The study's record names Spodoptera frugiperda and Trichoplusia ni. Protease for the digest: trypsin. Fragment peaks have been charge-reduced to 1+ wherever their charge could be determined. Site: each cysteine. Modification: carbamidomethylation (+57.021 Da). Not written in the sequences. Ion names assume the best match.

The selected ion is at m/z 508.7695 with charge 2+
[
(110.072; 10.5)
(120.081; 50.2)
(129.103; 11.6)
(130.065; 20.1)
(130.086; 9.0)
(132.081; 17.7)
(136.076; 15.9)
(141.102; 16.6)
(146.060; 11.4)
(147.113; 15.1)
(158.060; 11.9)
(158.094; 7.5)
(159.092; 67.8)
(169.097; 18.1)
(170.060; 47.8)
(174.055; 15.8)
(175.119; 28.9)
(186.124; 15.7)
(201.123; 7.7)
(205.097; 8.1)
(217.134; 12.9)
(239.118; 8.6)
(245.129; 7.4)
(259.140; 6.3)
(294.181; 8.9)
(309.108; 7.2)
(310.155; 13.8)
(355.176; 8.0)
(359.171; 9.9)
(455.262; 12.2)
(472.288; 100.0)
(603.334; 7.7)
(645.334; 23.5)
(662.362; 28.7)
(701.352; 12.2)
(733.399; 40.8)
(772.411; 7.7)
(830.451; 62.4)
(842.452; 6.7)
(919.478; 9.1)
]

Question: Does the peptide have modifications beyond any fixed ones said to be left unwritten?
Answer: Yes, it is modified: oxidation to kynurenine on W4.

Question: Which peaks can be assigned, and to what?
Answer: 175.119 [y1 +R]; 472.288 [y4 +PVT]; 662.362 [y5 +W(kyn)]; 733.399 [y6 +A]; 830.451 [y7 +P]; 355.176 [b3 +WPA]; 158.094 [y1-NH3]; 259.140 [y2-NH3]; 455.262 [y4-NH3]; 645.334 [y5-NH3]; 141.102 [internal-PA-CO]; 169.097 [internal-PA]; 201.123 [internal-VT]; 359.171 [internal-PAW(kyn)]; 159.092 [imm(W)]

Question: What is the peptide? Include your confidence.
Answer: WPAW(kyn)PVTR
Conf.: 0.90

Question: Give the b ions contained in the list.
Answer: b3.

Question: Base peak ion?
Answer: m/z 472.288 is assigned as y4, that is, the last 4 residues (PVTR), charge 1+.